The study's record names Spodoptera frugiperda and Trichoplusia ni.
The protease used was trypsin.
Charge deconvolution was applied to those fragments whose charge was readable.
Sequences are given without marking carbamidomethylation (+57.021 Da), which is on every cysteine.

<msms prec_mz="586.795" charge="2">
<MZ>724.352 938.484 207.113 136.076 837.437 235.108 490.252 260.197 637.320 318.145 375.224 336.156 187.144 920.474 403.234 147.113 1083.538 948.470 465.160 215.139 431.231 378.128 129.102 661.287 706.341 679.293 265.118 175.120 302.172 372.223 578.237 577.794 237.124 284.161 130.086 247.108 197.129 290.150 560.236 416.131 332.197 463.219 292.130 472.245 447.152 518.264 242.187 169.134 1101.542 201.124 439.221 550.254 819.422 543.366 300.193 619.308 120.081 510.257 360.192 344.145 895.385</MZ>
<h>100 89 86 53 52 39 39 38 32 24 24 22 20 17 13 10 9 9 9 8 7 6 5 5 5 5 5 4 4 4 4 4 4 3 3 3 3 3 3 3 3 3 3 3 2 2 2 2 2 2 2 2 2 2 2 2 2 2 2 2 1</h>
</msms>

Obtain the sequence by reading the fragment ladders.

The precursor at m/z 586.795 with charge 2+ has a neutral mass of 1171.575 Da.

From a start of water plus a proton (19.018), the y ions read from the C-terminal end:
y1 147.113: +128.095 = K
y2 260.197: +113.084 = L/I
y3 375.224: +115.027 = D
y4 490.252: +115.028 = perhaps D
y5 637.320: +147.068 = F
y6 724.352: +87.032 = S
y7 837.437: +113.085 = L/I
y8 938.484: +101.047 = T
y9 1101.542: +163.058 = Y
Delta (MH+ - last y): 71.04 = A

In the b series, reading runs from the N-terminus and begins at a proton (1.007):
b2 235.108: +234.101 = a gap, perhaps A + Y, or F + S, or H + P
b3 336.156: +101.048 = T

The steps fix AYTLSF(115.028 Da)DLK, where a mass stands for residues that they leave open. Leu and Ile weigh the same, so both are written L.

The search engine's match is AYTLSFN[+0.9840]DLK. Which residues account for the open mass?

N[+0.9840] accounts for the 115.028 gap (calc. 115.027).
Whole peptide: calculated 1171.576 Da, measured 1171.575.

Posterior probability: 99%
Assignments: [(120.081, "Imm-F"), (129.102, "y1-H2O+"), (130.086, "y1-NH3+"), (136.076, "Imm-Y"), (147.113, "y1+"), (187.144, "internal-TL-CO"), (197.129, "internal-TL-H2O"), (201.124, "internal-LS"), (207.113, "a2+"), (215.139, "internal-TL"), (235.108, "b2+"), (237.124, "internal-YT-CO"), (242.187, "y2-H2O+"), (247.108, "internal-YT-H2O"), (260.197, "y2+"), (265.118, "internal-YT"), (284.161, "internal-TLS-H2O"), (302.172, "internal-TLS"), (318.145, "b3-H2O+"), (336.156, "b3+"), (344.145, "internal-N[+0.9840]DL"), (375.224, "y3+"), (378.128, "internal-FN[+0.9840]D"), (431.231, "b4-H2O+"), (463.219, "internal-LSFN[+0.9840]"), (465.160, "internal-SFN[+0.9840]D"), (472.245, "y4-H2O+"), (490.252, "y4+"), (518.264, "b5-H2O+"), (577.794, "precursor-H2O++"), (619.308, "y5-H2O+"), (637.320, "y5+"), (706.341, "y6-H2O+"), (724.352, "y6+"), (819.422, "y7-H2O+"), (837.437, "y7+"), (895.385, "b8-H2O+"), (920.474, "y8-H2O+"), (938.484, "y8+"), (1083.538, "y9-H2O+"), (1101.542, "y9+")]